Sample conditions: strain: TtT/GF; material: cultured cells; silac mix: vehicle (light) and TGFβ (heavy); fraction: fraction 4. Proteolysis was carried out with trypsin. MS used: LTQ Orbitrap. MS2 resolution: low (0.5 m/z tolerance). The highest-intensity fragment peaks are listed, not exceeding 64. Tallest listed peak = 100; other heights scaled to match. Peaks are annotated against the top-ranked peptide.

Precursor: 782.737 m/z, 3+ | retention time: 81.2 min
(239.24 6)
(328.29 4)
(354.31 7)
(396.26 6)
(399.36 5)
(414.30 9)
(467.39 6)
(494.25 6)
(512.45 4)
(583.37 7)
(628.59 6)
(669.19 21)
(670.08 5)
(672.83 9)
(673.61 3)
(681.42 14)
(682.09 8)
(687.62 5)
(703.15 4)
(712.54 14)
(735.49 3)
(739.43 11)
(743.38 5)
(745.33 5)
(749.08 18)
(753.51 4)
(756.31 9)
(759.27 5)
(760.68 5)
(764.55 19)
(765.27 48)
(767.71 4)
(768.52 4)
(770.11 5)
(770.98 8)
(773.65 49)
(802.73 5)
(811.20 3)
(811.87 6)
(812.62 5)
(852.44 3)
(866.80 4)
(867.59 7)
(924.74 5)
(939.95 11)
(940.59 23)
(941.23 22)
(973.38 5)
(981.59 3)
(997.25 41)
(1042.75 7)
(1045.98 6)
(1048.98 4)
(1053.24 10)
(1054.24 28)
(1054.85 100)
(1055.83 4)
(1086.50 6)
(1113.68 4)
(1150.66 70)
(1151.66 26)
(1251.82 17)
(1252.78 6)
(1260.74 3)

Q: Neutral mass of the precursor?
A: By the relation M = (m/z − 1.00728) × 3, M is 2345.189 Da.

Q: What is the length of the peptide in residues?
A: 20 residues.

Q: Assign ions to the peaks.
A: b(2)+ at 239.24, b(3)+ at 354.31, b(4)+ at 467.39, y(4)+ at 494.25, y(5)+ at 628.59, y(12)++ at 687.62, b(6)+ at 743.38, y(19)+++ at 749.08, y(14)++ at 802.73, y(7)+ at 812.62, y(16)++ at 940.59, b(8)+ at 973.38, y(17)++ at 997.25, y(9)+ at 1042.75, b(18)++ at 1048.98, y(18)++ at 1054.85, b(9)+ at 1086.50, y(10)+ at 1113.68, y(11)+ at 1260.74

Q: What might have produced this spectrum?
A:
1. THDIFEDDIFATEAIK(+6.02)PFPK(+6.02) (confidence 99%)

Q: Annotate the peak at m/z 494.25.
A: The peak at m/z 494.25 belongs to y(4)+, i.e. the last 4 residues (PFPK), charge 1+.

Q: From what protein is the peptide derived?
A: WASH complex subunit 2 (Washc2, Q6PGL7), residues 1224 to 1243.

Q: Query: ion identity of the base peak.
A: The signal at m/z 1054.85 is annotated y(18)++: the last 18 residues (DIFEDDIFATEAIKPFPK), charge 2+.